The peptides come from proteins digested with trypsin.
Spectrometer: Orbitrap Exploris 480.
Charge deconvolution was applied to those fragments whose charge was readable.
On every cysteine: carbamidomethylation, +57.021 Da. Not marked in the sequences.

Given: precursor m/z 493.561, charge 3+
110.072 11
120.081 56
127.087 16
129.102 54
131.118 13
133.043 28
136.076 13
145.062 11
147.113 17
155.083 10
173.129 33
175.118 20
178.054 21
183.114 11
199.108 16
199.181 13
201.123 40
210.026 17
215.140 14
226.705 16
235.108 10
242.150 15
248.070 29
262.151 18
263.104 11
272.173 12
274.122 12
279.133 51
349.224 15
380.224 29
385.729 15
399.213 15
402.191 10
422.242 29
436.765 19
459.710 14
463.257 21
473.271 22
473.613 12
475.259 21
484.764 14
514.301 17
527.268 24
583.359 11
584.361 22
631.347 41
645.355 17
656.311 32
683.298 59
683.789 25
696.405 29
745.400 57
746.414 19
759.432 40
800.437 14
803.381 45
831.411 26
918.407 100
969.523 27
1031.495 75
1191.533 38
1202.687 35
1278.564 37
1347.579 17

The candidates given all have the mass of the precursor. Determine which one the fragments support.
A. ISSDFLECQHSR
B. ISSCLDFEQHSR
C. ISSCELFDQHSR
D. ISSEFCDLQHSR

Candidate B: ISSCLDFEQHSR. Counting the matched b and y ions gives 8 for A, 14 for B, 9 for C and 8 for D.

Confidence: 99%
Labelled peaks:
110.072	immonium H
120.081	immonium F
133.043	immonium C(cam)
173.129	a2
175.118	y1
183.114	b2-H2O
201.123	b2
235.108	internal-DF-CO
248.070	internal-SC
262.151	y2
263.104	internal-DF
274.122	internal-CL
399.213	y3
402.191	y6²⁺
459.710	y7²⁺
527.268	y4
656.311	y5
683.298	y11²⁺
803.381	y6
918.407	y7
1031.495	y8
1191.533	y9
1278.564	y10
1347.579	y11-H2O